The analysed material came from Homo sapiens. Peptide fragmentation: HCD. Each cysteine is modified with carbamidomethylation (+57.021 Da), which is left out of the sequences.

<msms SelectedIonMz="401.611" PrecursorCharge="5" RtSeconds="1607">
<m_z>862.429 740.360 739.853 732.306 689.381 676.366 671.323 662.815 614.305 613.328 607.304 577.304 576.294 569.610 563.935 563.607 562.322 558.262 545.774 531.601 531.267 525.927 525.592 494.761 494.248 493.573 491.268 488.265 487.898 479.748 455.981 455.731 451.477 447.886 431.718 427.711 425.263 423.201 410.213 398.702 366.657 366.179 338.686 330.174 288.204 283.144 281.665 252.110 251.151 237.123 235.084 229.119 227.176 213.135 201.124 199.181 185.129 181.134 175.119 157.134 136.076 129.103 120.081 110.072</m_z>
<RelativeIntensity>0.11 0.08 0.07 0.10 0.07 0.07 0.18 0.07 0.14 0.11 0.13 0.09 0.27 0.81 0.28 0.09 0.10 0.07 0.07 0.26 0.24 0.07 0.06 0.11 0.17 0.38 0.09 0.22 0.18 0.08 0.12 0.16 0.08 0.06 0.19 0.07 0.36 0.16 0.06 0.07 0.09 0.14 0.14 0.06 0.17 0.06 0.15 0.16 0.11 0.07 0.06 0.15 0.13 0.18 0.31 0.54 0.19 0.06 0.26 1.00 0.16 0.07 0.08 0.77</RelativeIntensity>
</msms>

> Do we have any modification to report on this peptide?
No.

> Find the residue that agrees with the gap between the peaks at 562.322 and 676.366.
The two peaks differ by 114.044; this matches asparagine (N), residue mass 114.043.

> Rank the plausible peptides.
ALIDLHNHDLGENHHLR, 99%

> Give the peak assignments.
| m/z | ion |
|---|---|
| 110.072 | imm H |
| 157.134 | a2 |
| 175.119 | y1 |
| 185.129 | b2 |
| 199.181 | internal LI-CO |
| 201.124 | internal ID-CO |
| 213.135 | y3++ |
| 227.176 | internal LI |
| 229.119 | internal ID |
| 251.151 | internal LH |
| 252.110 | internal HN |
| 281.665 | y4++ |
| 288.204 | y2 |
| 330.174 | y5-NH3++ |
| 338.686 | y5++ |
| 366.179 | internal DLH |
| 423.201 | y7-NH3++ |
| 425.263 | y3 |
| 431.718 | y7++ |
| 447.886 | y11+++ |
| 479.748 | y8-NH3++ |
| 488.265 | y8++ |
| 493.573 | y12+++ |
| 531.267 | y13+++ |
| 531.601 | y13+++ isotope |
| 545.774 | y9++ |
| 562.322 | y4 |
| 569.610 | y14+++ |
| 607.304 | y15+++ |
| 614.305 | y10++ |
| 662.815 | y11-NH3++ |
| 671.323 | y11++ |
| 676.366 | y5 |
| 739.853 | y12++ |
| 740.360 | y12++ isotope |
| 862.429 | y7 |

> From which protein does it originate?
Polypyrimidine tract-binding protein 1 (PTBP1, P26599), residues 533 to 549.

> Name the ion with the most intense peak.
The signal at m/z 157.134 is annotated a2: the first 2 residues (AL), charge 1+, minus CO.

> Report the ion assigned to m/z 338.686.
For m/z 338.686, the assignment is y5++: the last 5 residues (NHHLR), charge 2+.